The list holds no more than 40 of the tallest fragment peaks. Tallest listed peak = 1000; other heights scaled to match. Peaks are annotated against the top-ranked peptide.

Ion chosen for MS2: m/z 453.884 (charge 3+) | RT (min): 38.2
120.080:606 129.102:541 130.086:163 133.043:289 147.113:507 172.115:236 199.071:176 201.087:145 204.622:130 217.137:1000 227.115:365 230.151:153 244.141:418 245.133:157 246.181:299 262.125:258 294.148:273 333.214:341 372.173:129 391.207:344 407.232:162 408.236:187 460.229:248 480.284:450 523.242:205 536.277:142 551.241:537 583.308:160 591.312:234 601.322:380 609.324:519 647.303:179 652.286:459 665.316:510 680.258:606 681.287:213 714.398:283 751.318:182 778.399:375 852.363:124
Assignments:
147.113: y1 +K
246.181: y2 +V
333.214: y3 +S
480.284: y4 +F
609.324: y5 +E
244.141: b2 +SR
391.207: b3 +F
551.241: b4 +C[Carbamidomethyl]
751.318: b6 +EA
129.102: y1-H2O
130.086: y1-NH3
591.312: y5-H2O
227.115: b2-NH3
523.242: a4
120.080: immonium F
133.043: immonium C(cam)
Proposed peptide: SRFC[Carbamidomethyl]EAEFSVK (firm, 99%)
Formula: C59H90N16O19S | Protein match: Extracellular matrix protein 1 (ECM1, Q16610) | Location: 242-252 | Protein's organism: Homo sapiens | Neutral mass: 1358.630 Da

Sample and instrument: Origin (species): Homo sapiens. Recorded for this sample: material: L-PRF conditioned medium; extract: conditioned medium, 3 kDa ultrafiltration. Cleavage enzyme: trypsin. Run on LTQ Orbitrap Elite, fragmented with HCD.